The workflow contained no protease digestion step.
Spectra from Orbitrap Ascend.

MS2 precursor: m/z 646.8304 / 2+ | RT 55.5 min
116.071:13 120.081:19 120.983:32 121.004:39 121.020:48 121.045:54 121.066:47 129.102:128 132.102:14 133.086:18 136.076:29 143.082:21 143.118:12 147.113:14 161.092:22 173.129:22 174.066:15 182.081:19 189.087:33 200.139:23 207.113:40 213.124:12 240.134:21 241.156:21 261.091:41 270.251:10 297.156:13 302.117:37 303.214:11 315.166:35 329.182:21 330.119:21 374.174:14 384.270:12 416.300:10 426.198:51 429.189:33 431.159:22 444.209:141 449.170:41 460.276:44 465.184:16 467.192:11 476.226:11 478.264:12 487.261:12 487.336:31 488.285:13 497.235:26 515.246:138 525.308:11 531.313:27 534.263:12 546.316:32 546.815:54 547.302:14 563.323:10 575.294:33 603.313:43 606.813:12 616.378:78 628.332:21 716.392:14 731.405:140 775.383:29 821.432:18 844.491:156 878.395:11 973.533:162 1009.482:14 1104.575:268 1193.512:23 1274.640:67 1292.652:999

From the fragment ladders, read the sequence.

A precursor at m/z 646.8304 with charge 2+ means a neutral mass of 1291.646 Da.

y ladder, read from the C-terminal end, beginning with water plus a proton (19.018):
y1 147.113: +128.095 = K
y2 303.214: +156.101 = R
y3 416.300: +113.086 = L/I
y4 487.336: +71.036 = A
y5 616.378: +129.042 = E
y6 731.405: +115.027 = D
y7 844.491: +113.086 = L/I
y8 973.533: +129.042 = E
y9 1104.575: +131.042 = M
Spacing between the final y ion and MH+: 188.08 = possibly G + M, or S + T

The b ladder begins at 1.007 (a proton) and is read from the N-terminus:
b2 189.087: +188.080 = possibly G + M, or S + T
b4 449.170: +260.083 = possibly E + M

So far the sequence reads <gap 188.080>MELDEALRK, with masses in place of the unread parts. L is written for L/I.

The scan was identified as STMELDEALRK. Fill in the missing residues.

The gap of 188.080 is ST, calculated 188.080.
Total: 1291.644 Da calculated, 1291.646 Da from the precursor.

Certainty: secure, 99%
Identified fragments:
- y1-H2O, 129.10
- y1, 147.11
- a2, 161.09
- b2, 189.09
- b3-H2O, 302.12
- y2, 303.21
- internal-MEL, 374.17
- y3, 416.30
- b4-H2O, 431.16
- b4, 449.17
- y8-H2O++, 478.26
- y4, 487.34
- y10++, 603.31
- y5, 616.38
- y6, 731.41
- y7, 844.49
- y8, 973.53
- y9, 1104.58
- p, 1292.65